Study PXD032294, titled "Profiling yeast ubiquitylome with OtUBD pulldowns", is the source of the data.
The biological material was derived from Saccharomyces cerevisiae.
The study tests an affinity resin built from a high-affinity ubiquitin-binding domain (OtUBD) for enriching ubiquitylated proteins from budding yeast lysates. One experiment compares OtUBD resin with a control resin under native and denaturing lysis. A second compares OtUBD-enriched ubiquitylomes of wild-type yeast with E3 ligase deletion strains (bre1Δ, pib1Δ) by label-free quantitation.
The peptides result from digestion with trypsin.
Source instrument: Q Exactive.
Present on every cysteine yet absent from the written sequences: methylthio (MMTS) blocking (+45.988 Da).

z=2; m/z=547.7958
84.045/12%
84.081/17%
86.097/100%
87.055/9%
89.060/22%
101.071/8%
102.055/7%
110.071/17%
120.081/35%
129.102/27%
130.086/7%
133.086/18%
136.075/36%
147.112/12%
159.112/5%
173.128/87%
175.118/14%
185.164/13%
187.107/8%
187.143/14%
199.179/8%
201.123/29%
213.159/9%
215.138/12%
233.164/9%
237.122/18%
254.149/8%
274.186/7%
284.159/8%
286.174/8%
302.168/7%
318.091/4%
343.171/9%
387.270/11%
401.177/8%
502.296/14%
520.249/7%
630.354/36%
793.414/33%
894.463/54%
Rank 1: SLTYQDLVR (99%)
PTMs: none; Formula: C48H79N13O16; Monoisotopic mass: 1093.5768 Da; Mass error: +0.2 ppm; Matched intensity: 66%; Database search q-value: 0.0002; Protein match: MIOREX complex component 12 (MRX12, P47084); Species: Saccharomyces cerevisiae; Observed mass: 1093.577 Da; Order taken from the database: S1-L2
Explained peaks: {"imm. Q-NH3": 84.045, "imm. L/I": 86.097, "imm. Q": 101.071, "imm. Y": 136.075, "a2": 173.128, "y1": 175.118, "int(LV-CO)": 185.164, "int(LT-CO)": 187.143, "b2": 201.123, "int(LV)": 213.159, "int(LT)": 215.138, "y2": 274.186, "b3-H2O": 284.159, "b3": 302.168, "y3": 387.270, "y4": 502.296, "y5": 630.354, "y6": 793.414, "y7": 894.463}